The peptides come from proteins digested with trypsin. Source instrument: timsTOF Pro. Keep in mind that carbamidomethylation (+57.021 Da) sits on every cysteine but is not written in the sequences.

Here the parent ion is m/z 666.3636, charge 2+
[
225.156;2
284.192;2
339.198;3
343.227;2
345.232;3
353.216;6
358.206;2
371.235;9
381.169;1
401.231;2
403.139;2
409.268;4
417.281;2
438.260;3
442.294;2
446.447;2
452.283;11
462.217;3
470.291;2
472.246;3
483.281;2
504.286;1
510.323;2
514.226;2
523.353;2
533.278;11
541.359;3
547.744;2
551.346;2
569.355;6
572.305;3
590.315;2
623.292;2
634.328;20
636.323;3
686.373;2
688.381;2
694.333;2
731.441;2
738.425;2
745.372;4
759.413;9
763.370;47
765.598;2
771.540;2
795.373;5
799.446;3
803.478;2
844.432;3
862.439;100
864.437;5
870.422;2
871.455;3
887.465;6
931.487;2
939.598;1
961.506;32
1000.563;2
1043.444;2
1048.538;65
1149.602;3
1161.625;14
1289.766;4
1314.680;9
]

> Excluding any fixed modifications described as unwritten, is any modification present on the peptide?
No, there is none to report.

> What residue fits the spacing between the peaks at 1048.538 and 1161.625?
The step is 113.087; leucine or isoleucine (L/I) has residue mass 113.084 and matches it.

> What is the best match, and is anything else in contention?
  GLISVVETMNLR	confident

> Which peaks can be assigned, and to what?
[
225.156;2 [?]
284.192;2 [b3]
339.198;3 [?]
343.227;2 [?]
345.232;3 [?]
353.216;6 [b4-H2O]
358.206;2 [?]
371.235;9 [b4]
381.169;1 [?]
401.231;2 [?]
403.139;2 [?]
409.268;4 [?]
417.281;2 [?]
438.260;3 [?]
442.294;2 [?]
446.447;2 [?]
452.283;11 [b5-H2O]
462.217;3 [?]
470.291;2 [b5]
472.246;3 [y8-H2O++]
483.281;2 [?]
504.286;1 [?]
510.323;2 [?]
514.226;2 [?]
523.353;2 [?]
533.278;11 [y4]
541.359;3 [?]
547.744;2 [?]
551.346;2 [b6-H2O]
569.355;6 [b6]
572.305;3 [y10-H2O++]
590.315;2 [?]
623.292;2 [?]
634.328;20 [y5]
636.323;3 [?]
686.373;2 [?]
688.381;2 [?]
694.333;2 [?]
731.441;2 [?]
738.425;2 [?]
745.372;4 [y6-H2O]
759.413;9 [?]
763.370;47 [y6]
765.598;2 [?]
771.540;2 [?]
795.373;5 [?]
799.446;3 [b8]
803.478;2 [?]
844.432;3 [y7-H2O]
862.439;100 [y7]
864.437;5 [?]
870.422;2 [?]
871.455;3 [?]
887.465;6 [?]
931.487;2 [?]
939.598;1 [?]
961.506;32 [y8]
1000.563;2 [?]
1043.444;2 [?]
1048.538;65 [y9]
1149.602;3 [?]
1161.625;14 [y10]
1289.766;4 [?]
1314.680;9 [?]
]

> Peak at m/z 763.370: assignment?
The ion at m/z 763.370 is y6, corresponding to the last 6 residues (ETMNLR), charge 1+.

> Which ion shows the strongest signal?
The ion observed at m/z 862.439 is y7. It represents the last 7 residues (VETMNLR), charge 1+.

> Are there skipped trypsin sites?
None.